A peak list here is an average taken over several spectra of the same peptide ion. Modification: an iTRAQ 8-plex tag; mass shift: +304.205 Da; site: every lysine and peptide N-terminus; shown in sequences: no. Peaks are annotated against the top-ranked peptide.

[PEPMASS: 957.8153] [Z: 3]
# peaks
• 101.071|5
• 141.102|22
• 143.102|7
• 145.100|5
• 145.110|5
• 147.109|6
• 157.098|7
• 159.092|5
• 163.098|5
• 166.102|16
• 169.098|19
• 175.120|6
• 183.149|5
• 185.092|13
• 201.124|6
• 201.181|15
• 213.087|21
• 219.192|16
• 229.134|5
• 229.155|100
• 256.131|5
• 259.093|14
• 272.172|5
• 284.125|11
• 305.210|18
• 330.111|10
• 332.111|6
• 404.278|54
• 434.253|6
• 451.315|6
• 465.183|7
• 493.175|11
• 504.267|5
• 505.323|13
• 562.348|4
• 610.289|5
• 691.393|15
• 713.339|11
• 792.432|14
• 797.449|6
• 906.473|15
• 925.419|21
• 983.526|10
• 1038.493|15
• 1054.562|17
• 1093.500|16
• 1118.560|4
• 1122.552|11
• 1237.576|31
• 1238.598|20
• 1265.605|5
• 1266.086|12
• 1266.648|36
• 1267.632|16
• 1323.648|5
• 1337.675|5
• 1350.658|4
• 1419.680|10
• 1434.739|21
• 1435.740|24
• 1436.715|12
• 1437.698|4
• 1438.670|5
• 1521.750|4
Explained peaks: 229.155 y2+, 797.449 y7+, 983.526 y8+, 1054.562 y9+, 1266.648 y11+, 1337.675 y12+, 1434.739 y13+, 1521.750 y14+, 404.278 b1+, 505.323 b2+, 562.348 b3+, 691.393 b4+, 792.432 b5+, 906.473 b6+, 1122.552 b8+, 1237.576 b9+, 1350.658 b10+, 1437.698 b11+, 1265.605 b21++, 1419.680 b11-H2O+, 141.102 internal PA-CO, 157.098 internal SP-CO, 169.098 internal PA, 185.092 internal SP, 201.124 internal LS, 213.087 internal PD, 256.131 internal SPA, 284.125 internal APD, 332.111 internal TDD, 713.339 internal PDAWSR, 159.092 imm W, 305.210 intact tag, 1238.598 b9+ isotope, 1266.086 b21++ isotope, 1267.632 y11+ isotope, 1435.740 y13+ isotope
Assignment: VTGETNTDDLSPAPDAWSRPDIPL [99%]
Modified residues: only the fixed ones
Molecular formula: C118[13C]7H195N32[15N]O44
Bonds covered: 17 of 23
Protein match: Aconitate hydratase B (acnB, P36683)
Position in protein: 173-196
Organism: Escherichia coli
Order taken from the database: T7-D8, P14-D15, S18-D21, P23-L24

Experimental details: Taxon: Escherichia coli. Tandem mass spectra were obtained by HCD.